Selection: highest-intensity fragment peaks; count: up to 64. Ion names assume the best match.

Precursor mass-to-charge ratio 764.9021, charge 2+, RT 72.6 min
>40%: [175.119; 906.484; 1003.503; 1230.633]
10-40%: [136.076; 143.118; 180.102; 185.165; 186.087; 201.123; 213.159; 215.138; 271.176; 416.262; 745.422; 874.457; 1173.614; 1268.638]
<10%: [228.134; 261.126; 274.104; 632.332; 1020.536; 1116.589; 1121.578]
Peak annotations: y1 (175.12); b3 (186.09); internal LT (215.14); internal GIG (228.13); y3 (416.26); y5 (632.33); y6 (745.42); y7 (874.46); y8 (1003.50); y9 (1116.59); y10 (1173.61); y11 (1230.63)
Proposed sequence: GAGIGGLEELTDLQR
Certainty: 0.99
Also possible: none
PTMs: none; Chemical formula: C64H109N19O24; Theoretical neutral mass: 1527.7893 Da; Error: +0.2 ppm; Share of listed intensity explained: 58%; Neutral mass: 1527.790 Da

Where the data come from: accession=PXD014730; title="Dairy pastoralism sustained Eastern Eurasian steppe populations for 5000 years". The sample: organism: Homo sapiens (ancient); material: dental calculus; extract: demineralized, SP3 protein extraction. The peptides result from digestion with trypsin. The peptides were measured on Q Exactive.